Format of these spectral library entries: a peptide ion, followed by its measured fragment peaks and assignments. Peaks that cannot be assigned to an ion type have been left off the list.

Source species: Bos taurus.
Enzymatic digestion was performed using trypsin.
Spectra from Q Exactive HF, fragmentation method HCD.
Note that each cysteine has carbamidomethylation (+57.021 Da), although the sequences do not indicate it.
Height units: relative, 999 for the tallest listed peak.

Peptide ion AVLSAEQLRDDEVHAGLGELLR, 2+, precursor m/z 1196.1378
<peaks>
175.119: 328 [y1]
401.286: 120 [y3]
757.456: 79 [y7]
828.493: 75 [y8]
910.988: 167 [y16++]
965.544: 88 [y9]
996.001: 61 [b19++]
1052.545: 96 [b20++]
1064.637: 117 [y10]
1083.580: 225 [b10]
1109.084: 79 [b21++]
1176.621: 64 [y11-NH3]
1181.587: 55 [b11-NH3]
1187.132: 414 [prec-H2O++]
1187.627: 999 [prec-NH3++]
1193.670: 381 [y11]
1198.614: 421 [b11]
1308.681: 233 [y12]
1327.647: 162 [b12]
1405.695: 60 [y13-H2O]
1423.727: 71 [y13]
1563.788: 86 [b14]
1991.014: 64 [b19]
2217.156: 89 [b21]
</peaks>
P(correct): 0.99

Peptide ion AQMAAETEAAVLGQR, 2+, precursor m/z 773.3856
<peaks>
175.119: 518 [y1]
183.077: 220 [b2-NH3]
200.103: 999 [b2]
213.088: 96 [internal ET-H2O]
231.099: 130 [internal ET]
242.150: 201 [internal AAV]
274.123: 89 [internal MAA]
314.116: 112 [b3-NH3]
331.142: 237 [b3]
360.198: 193 [y3]
385.153: 90 [b4-NH3]
572.348: 140 [y5]
643.386: 143 [y6]
714.424: 281 [y7]
843.469: 315 [y8]
944.516: 541 [y9]
1055.547: 109 [y10-H2O]
1073.554: 560 [y10]
1144.591: 673 [y11]
1215.636: 520 [y12]
1346.674: 447 [y13]
</peaks>
P(correct): 0.99

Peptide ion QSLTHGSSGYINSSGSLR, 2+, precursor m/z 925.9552
<peaks>
110.071: 145 [imm(H)]
175.119: 169 [y1]
195.087: 46 [internal HG]
198.088: 56 [b2-H2O]
216.098: 65 [b2]
239.115: 62 [internal TH]
311.171: 66 [b3-H2O]
329.178: 62 [b3]
430.226: 43 [b4]
539.293: 46 [a5]
549.275: 62 [b5-H2O]
550.266: 76 [b5-NH3]
567.287: 60 [b5]
606.316: 68 [y6]
607.288: 51 [b6-NH3]
702.331: 52 [y14-H2O++]
711.341: 358 [b7]
720.360: 131 [y7]
761.865: 130 [y15++]
818.403: 57 [y16++]
833.440: 85 [y8]
861.917: 49 [y17++]
916.947: 524 [prec-H2O++]
917.441: 999 [prec-NH3++]
996.509: 48 [y9]
1001.437: 57 [b10-NH3]
1053.530: 155 [y10]
1140.557: 179 [y11]
1227.587: 225 [y12]
1266.589: 42 [y13-H2O]
1267.595: 49 [y13-NH3]
1284.616: 868 [y13]
1421.678: 330 [y14]
1522.729: 120 [y15]
</peaks>
P(correct): 0.99